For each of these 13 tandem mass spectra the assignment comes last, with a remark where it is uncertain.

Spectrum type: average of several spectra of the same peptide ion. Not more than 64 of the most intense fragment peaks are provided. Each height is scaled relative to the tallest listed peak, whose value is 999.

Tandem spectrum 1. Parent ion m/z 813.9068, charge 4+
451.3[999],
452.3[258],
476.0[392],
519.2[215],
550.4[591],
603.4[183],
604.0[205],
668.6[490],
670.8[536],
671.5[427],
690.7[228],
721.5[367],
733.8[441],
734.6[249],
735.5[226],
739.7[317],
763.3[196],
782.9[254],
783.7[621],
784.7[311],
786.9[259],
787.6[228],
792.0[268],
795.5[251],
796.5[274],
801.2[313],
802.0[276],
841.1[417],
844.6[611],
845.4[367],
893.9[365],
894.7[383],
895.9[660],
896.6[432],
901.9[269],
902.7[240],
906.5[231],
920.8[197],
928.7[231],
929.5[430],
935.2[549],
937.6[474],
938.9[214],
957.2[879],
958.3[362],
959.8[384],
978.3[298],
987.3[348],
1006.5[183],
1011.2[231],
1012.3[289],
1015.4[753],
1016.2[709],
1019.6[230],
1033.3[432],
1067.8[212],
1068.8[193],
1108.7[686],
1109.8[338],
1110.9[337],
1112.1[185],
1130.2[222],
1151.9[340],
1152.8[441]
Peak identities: 451.3 (y1+), 550.4 (y2+), 786.9 (y11++), 844.6 (y12++), 893.9 (y13++), 959.8 (y14++), 1033.3 (y15++), 783.7 (b11++), 841.1 (b12++), 906.5 (b13++), 957.2 (b14++), 1130.2 (b17++), 603.4 (y3-H2O+), 452.3 (y1+ 13C)
Proposed peptide: (itraq8)-AMPQLLTEFMVDMTC(cam)EGC(cam)VNAVK(itraq8)
Certainty: 0.99
Close rivals: -
Protein match: Copper chaperone for superoxide dismutase, chloroplastic/cytosolic (CCS, Q9LD47)
Order taken from the database: A1-E8, C15-G17, C18-A21

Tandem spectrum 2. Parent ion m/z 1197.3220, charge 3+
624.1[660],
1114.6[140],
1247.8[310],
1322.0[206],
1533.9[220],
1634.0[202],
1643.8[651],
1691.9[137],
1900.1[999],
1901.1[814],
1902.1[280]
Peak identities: 624.1 (y7++), 1533.9 (y10+), 1900.1 (y14+), 1322.0 (y21++), 1114.6 (b19++), 1901.1 (y14+ 13C)
Proposed peptide: (itraq8)-QPAYLALQPFGTVPAVVDGDYK(itraq8)IFESR
Certainty: 0.60
Close rivals: -

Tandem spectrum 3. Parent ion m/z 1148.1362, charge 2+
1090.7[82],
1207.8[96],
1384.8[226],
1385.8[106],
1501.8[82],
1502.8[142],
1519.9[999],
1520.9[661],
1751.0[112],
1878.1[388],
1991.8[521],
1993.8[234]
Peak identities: 1519.9 (y11+), 1878.1 (y15+), 1501.8 (y11-H2O+), 1384.8 (b11-H2O+), 1502.8 (y11-NH3+ or a12+), 1385.8 (b11-H2O+ 13C), 1520.9 (y11+ 13C)
Proposed peptide: (itraq8)-IGATEPSELSIQENAK(itraq8)
Certainty: 0.60
Close rivals: -

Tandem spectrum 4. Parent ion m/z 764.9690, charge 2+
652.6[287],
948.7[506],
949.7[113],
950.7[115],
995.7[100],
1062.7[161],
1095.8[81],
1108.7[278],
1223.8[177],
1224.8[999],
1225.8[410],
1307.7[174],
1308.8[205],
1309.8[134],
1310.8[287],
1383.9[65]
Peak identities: 948.7 (y6+), 652.6 (b3+), 950.7 (b6+), 949.7 (y6+ 13C)
Proposed peptide: (itraq8)-YIAGLQQK(itraq8)
Certainty: 0.90
Close rivals: -
Order taken from the database: Y1-I2, G4-Q6, Q7-K8

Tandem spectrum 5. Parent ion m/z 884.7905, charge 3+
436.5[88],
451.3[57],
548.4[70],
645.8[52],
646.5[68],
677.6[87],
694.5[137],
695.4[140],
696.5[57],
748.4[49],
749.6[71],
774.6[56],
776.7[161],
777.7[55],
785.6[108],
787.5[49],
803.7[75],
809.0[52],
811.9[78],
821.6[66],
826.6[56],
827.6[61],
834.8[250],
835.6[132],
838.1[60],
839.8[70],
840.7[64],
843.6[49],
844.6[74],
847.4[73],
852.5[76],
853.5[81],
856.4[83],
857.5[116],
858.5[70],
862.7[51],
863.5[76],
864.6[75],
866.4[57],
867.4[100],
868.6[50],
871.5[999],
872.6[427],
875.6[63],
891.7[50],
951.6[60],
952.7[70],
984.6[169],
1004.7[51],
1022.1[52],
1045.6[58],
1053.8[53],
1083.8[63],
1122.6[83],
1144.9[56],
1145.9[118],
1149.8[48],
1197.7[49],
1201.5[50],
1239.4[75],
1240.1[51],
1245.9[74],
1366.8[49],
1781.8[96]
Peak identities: 646.5 (y6+), 871.5 (y9+), 436.5 (y9++), 984.6 (y10+), 1083.8 (y11+), 867.4 (y17++), 548.4 (b2+), 695.4 (b3+), 1149.8 (b8+), 785.6 (b12++), 834.8 (b13++), 1781.8 (b14+), 891.7 (b14++), 853.5 (y9-H2O+), 776.7 (b12-H2O++), 1045.6 (b18-H2O++), 1145.9 (b20-H2O++), 677.6 (b10++ or b3-H2O+), 696.5 (b3+ 13C), 872.6 (y9+ 13C)
Proposed peptide: (itraq8)-N(deam)QFPGANDFGSEVIPGATSLGLR
Certainty: 0.45
Close rivals: (itraq8)-NQ(deam)FPGANDFGSEVIPGATSLGLR (0.30); (itraq8)-NQFPGAN(deam)DFGSEVIPGATSLGLR (0.15)
Localization is not certain.
Protein match: Glucose-1-phosphate adenylyltransferase small subunit, chloroplastic (APS1, P55228)

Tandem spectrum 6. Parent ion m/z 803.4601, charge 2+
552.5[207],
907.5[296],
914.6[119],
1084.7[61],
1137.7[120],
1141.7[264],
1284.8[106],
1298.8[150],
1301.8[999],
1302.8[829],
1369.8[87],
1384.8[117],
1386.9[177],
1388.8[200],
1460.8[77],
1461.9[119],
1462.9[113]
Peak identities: 552.5 (y2+), 1141.7 (y7+), 907.5 (b5+), 1137.7 (b7-H2O+)
Proposed peptide: (itraq8)-C(cam)EVTLFTK(itraq8)
Certainty: 0.90
Close rivals: -
Order taken from the database: E2-L5, T7-K8

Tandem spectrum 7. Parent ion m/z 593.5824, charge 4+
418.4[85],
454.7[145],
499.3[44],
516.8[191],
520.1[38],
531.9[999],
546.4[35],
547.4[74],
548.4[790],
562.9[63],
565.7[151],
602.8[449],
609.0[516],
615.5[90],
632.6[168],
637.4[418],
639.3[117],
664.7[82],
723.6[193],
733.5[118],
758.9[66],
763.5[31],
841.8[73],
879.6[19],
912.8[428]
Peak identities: 548.4 (y2+), 841.8 (y13++), 418.4 (b1+), 454.7 (b6++), 912.8 (b15++), 723.6 (y11-H2O++), 758.9 (y12-H2O++), 531.9 (b8-H2O++)
Proposed peptide: (itraq8)-LGSQFATAIQNASETPK(itraq8)
Certainty: 0.60
Close rivals: -

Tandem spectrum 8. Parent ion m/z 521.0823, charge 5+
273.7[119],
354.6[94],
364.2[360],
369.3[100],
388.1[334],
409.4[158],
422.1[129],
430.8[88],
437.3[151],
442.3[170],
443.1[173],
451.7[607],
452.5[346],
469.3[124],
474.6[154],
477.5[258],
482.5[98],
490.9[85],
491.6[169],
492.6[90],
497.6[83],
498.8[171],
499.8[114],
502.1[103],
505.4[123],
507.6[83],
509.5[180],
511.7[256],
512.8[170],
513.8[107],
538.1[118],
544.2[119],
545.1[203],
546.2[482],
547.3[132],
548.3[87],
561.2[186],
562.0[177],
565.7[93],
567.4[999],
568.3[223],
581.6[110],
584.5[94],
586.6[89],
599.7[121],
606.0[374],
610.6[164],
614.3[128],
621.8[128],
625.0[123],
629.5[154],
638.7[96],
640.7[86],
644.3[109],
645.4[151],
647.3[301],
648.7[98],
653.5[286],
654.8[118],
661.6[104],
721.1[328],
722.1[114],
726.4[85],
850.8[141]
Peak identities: 409.4 (y3+), 546.2 (y4+), 645.4 (y5+), 451.7 (y7++), 509.5 (y8++), 565.7 (y9++), 647.3 (y10++), 721.1 (y11++), 477.5 (b3++), 567.4 (b9+++), 547.3 (y4+ 13C)
Proposed peptide: (itraq8)-K(itraq8)SEHAFYLDWAVHSFR
Certainty: 0.99
Close rivals: -
Protein match: 5-methyltetrahydropteroyltriglutamate--homocysteine methyltransferase 1 (MS1, O50008)
Order taken from the database: K1-E3, H4-A5, W10-A11, S14-R16

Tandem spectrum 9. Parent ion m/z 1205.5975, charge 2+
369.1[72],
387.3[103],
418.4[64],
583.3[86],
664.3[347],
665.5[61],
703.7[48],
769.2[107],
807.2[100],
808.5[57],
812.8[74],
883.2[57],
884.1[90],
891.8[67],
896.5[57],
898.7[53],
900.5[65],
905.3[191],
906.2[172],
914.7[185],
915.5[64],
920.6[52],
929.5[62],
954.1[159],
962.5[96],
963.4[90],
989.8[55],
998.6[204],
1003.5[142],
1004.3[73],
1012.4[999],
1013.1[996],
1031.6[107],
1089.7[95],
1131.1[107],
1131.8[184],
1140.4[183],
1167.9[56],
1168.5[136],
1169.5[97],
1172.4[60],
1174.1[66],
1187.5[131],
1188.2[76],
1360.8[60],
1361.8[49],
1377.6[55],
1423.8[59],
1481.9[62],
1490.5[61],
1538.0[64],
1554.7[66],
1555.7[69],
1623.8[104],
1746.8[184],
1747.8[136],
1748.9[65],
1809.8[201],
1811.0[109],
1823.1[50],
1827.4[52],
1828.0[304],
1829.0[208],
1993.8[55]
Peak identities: 387.3 (y4+), 583.3 (y6+), 1746.8 (y16+), 418.4 (b1+), 664.3 (b3+), 1031.6 (b6+), 1168.5 (b7+), 1423.8 (b10+), 1554.7 (b11+), 1828.0 (b13+), 914.7 (b13++), 1012.4 (b15++), 1089.7 (b17++), 369.1 (y4-H2O+), 1623.8 (b12-H2O+), 1809.8 (b13-H2O+), 954.1 (b14-H2O++), 1003.5 (a6+), 1140.4 (a7+ or b18++), 665.5 (b3+ 13C), 1169.5 (b7+ 13C), 1555.7 (b11+ 13C), 1747.8 (y16+ 13C), 1811.0 (b13-H2O+ 13C), 1829.0 (b13+ 13C)
Proposed peptide: (itraq8)-LMDYGFHGPTMSWPVPGTL
Certainty: 0.99
Close rivals: -
Order taken from the database: M2-D3, Y4-F6, G8-T10, S12-W13, P14-V15, P16-G17, T18-L19

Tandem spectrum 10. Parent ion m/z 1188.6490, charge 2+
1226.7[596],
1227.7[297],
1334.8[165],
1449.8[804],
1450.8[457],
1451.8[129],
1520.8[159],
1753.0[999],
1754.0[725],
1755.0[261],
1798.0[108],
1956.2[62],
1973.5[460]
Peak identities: 1226.7 (y8+), 1753.0 (y13+), 1334.8 (b10+), 1449.8 (b11+), 1520.8 (b12+), 1956.2 (y15-NH3+), 1227.7 (y8+ 13C), 1450.8 (b11+ 13C), 1754.0 (y13+ 13C)
Proposed peptide: (itraq8)-VGYPVNTDALDALYEK(itraq8)
Certainty: 0.90
Close rivals: -
Protein match: Dihydrolipoyllysine-residue acetyltransferase component 4 of pyruvate dehydrogenase complex, chloroplastic (LTA2, Q9SQI8)
Order taken from the database: V1-Y3, P4-D8, A9-L10, L13-K16

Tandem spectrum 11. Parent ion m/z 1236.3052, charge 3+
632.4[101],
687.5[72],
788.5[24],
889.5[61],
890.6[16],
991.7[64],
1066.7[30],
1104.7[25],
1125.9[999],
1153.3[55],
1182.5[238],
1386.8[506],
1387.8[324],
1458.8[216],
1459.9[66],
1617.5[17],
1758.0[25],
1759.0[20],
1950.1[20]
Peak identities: 632.4 (y6+), 788.5 (y8+), 889.5 (y9+), 1386.8 (y13+), 1758.0 (y17+), 1066.7 (y21++), 687.5 (b4+), 1950.1 (b18+), 1125.9 (b21++), 890.6 (y9+ 13C), 1387.8 (y13+ 13C), 1759.0 (y17+ 13C)
Proposed peptide: (itraq8)-GILVSC(cam)SAGNAGPSSSSLSNVAPWITTVGAGTLDR
Certainty: 0.60
Close rivals: -

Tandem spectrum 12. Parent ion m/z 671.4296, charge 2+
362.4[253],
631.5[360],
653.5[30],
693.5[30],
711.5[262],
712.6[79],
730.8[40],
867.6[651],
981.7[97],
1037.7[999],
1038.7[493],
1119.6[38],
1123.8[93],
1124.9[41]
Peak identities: 711.5 (y7+), 867.6 (y9+), 362.4 (b1+), 631.5 (b4+), 693.5 (y7-H2O+), 712.6 (y7+ 13C)
Proposed peptide: (itraq8)-GLGVIPGIVGR
Certainty: 0.90
Close rivals: -
Protein match: Imidazole glycerol phosphate synthase hisHF, chloroplastic (HISN4, Q9SZ30)
Order taken from the database: G3-V4, I5-R11

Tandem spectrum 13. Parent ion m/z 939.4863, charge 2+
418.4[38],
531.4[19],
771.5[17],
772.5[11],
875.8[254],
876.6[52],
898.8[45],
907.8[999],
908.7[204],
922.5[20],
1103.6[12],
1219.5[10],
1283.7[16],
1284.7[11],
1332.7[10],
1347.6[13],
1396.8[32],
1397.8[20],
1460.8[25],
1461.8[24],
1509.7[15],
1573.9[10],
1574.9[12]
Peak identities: 1460.8 (y12+), 418.4 (b1+), 531.4 (b2+), 1574.9 (b11+), 898.8 (a5+)
Proposed peptide: (itraq8)-IIM(ox)TM(ox)PSYTSLER
Certainty: 0.90
Close rivals: -
Protein match: Bifunctional L-3-cyanoalanine synthase/cysteine synthase C1, mitochondrial (CYSC1, Q9S757)
Order taken from the database: M3-L11, E12-R13

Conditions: Source organism: Arabidopsis thaliana. Fragmentation = CID. Fragments were measured at unit resolution, so match them within 0.5 m/z.